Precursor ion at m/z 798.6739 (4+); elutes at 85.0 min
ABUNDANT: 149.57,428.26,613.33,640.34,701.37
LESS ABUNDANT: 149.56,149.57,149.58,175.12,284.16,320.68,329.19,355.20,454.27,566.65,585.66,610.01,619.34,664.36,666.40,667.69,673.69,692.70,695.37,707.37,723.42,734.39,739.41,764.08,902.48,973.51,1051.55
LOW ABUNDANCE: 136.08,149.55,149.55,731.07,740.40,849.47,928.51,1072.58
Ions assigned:
- y1, 175.12
- y3, 329.19
- y4, 428.26
- y6, 640.34
- y6²⁺, 320.68
- y7, 739.41
- y8, 902.48
- y9, 973.51
- y10, 1072.58
- b6²⁺, 666.40
- b7²⁺, 723.42
- b9²⁺, 849.47
- b9³⁺, 566.65
- b10³⁺, 585.66
- b11²⁺, 928.51
- b11³⁺, 619.34
- b12³⁺, 673.69
- b13³⁺, 707.37
- b14³⁺, 740.40
- b15³⁺, 764.08
- b13-H2O²⁺, 1051.55
- immonium Y, 136.08
Candidates:
1. (tmtpro)-K(tmtpro)THIQDNHDGTYTVAYVPDVPGR | 99%
Backbone bonds with an ion: 14 of 22
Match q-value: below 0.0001
From protein: Filamin-A (Flna, Q8BTM8)
Protein positions: 1593-1615
Protein's organism: Mus musculus
Measured neutral mass: 3190.666 Da

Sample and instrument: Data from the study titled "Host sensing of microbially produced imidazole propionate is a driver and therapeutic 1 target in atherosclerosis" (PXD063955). The sample was sourced from Mus musculus. Enzyme: trypsin. Mass spectrometer: Orbitrap Fusion. Fragmentation method: HCD.